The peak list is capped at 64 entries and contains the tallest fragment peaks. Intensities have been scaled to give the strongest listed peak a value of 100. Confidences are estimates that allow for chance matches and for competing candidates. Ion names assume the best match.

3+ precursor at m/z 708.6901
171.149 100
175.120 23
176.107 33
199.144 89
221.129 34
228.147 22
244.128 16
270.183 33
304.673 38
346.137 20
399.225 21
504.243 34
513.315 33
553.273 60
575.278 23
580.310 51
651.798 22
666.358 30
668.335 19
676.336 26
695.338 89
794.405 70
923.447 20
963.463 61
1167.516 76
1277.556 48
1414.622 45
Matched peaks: a2 at 171.149 | y1 at 175.120 | b2 at 199.144 | internal TAA at 244.128 | b3 at 270.183 | internal VAVE at 399.225 | y4 at 504.243 | y5 at 575.278 | y6 at 676.336 | y19++ at 963.463 | y13 at 1277.556 | y14 at 1414.622
Leading candidate: VVAVEVLHGGGETAETAAEER
Probability: 90%
Chemical formula: C89H146N26O34
Theoretical neutral mass: 2123.0495 Da
Matched intensity: 46%
Cleavages seen: 8 of 20
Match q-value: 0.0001
Source protein: Glutamate-rich protein 3 (ERICH3, Q5RHP9)
Residues: 1337-1357
Organism: Homo sapiens
Measured neutral mass: 2123.048 Da

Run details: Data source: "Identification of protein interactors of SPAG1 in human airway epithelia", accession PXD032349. Sample: Homo sapiens. SPAG1 immunoprecipitates were run briefly into SDS-PAGE, reduced, alkylated and digested with trypsin in gel, then desalted on C18. They were analysed by nanoLC (C18, 120 min) on a Q Exactive HF with data-dependent top-15 HCD. Digestion protease: trypsin. Spectra from Q Exactive HF, fragmentation method HCD.